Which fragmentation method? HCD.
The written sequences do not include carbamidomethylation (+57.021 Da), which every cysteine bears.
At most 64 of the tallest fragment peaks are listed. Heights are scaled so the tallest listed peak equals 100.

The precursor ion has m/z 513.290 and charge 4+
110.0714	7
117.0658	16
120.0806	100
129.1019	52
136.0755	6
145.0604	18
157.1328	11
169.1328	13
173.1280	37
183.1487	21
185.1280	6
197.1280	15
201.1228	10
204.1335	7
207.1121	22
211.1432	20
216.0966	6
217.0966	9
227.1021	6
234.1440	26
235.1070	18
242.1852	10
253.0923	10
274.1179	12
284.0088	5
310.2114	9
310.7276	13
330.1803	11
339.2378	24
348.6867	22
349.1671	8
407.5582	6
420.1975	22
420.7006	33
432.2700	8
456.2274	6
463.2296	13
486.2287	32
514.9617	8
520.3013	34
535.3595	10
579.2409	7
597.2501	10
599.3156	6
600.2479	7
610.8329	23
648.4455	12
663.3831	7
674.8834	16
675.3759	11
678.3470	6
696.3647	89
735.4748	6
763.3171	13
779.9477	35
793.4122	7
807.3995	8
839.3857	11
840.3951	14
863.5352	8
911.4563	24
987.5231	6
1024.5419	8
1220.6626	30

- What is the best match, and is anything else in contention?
  GSFSLPLKPVISQPIHDSK (prob. 0.99)

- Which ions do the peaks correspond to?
  234.1440 [y2] | 349.1671 [y3] | 486.2287 [y4] | 599.3156 [y5] | 696.3647 [y6] | 348.6867 [y6^2+] | 911.4563 [y8] | 456.2274 [y8^2+] | 1024.5419 [y9] | 1220.6626 [y11] | 610.8329 [y11^2+] | 407.5582 [y11^3+] | 674.8834 [y12^2+] | 779.9477 [y14^2+] | 520.3013 [y14^3+] | 145.0604 [b2] | 129.1019 [y1-H2O] | 235.1070 [y4-NH3^2+] | 807.3995 [y7-NH3] | 274.1179 [b3-H2O] | 117.0658 [a2] | 169.1328 [internal PV-CO] | 173.1280 [internal SL-CO] | 183.1487 [internal LP-CO] | 197.1280 [internal PV] | 201.1228 [internal SL] | 211.1432 [internal LP] | 216.0966 [internal SQ] | 242.1852 [internal LK] | 253.0923 [internal HD] | 310.2114 [internal PVI] | 339.2378 [internal PLK] | 463.2296 [internal PIHD] | 535.3595 [internal PLKPV] | 648.4455 [internal PLKPVI] | 110.0714 [immonium H] | 120.0806 [immonium F]

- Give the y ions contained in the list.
  y2, y3, y4, y5, y6, y8, y9, y11, y12 and y14.

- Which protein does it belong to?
  Nuclear factor NF-kappa-B p100 subunit (NFKB2, Q00653), residues 203 to 221.

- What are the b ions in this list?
  b2.

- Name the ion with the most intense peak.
  The ion immonium F gives the peak at m/z 120.0806; it corresponds to the immonium ion of phenylalanine.